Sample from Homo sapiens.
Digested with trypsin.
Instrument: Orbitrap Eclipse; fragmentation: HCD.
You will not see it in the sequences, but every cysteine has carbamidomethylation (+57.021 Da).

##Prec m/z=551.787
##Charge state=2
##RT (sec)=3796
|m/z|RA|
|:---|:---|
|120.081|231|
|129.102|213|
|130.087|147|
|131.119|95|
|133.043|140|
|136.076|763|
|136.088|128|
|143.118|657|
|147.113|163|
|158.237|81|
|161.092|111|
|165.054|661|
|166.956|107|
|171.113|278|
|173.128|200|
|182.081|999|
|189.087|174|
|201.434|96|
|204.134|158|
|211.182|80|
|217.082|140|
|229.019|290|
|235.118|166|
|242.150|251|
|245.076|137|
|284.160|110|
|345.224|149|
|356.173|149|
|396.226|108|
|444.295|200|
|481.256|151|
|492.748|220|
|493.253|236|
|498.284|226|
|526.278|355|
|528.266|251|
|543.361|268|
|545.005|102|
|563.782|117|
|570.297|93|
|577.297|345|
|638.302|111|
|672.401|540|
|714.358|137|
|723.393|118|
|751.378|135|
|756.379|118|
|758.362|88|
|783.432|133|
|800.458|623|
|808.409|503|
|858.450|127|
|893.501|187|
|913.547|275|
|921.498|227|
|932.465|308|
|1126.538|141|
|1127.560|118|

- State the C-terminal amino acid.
  Tyrosine [Y].

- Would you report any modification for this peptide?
  Modifications to report: none.

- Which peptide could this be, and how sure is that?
  AVAFHPAGGLY - 0.99

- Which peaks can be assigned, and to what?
  * 182.08 = y1
* 577.30 = y6
* 714.36 = y7
* 932.47 = y9
* 171.11 = b2
* 242.15 = b3
* 526.28 = b5
* 808.41 = b9
* 921.50 = b10
* 143.12 = a2
* 498.28 = a5
* 893.50 = a10
* 356.17 = AFH internal
* 396.23 = PAGGL internal
* 120.08 = imm(F)
* 136.08 = imm(Y)

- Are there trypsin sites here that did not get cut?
  There are none.

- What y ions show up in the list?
  y1, y6, y7 and y9.

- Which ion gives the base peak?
  At m/z 182.081: y1, corresponding to the last residue (Y), charge 1+.

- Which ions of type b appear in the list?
  b2, b3, b5, b9 and b10.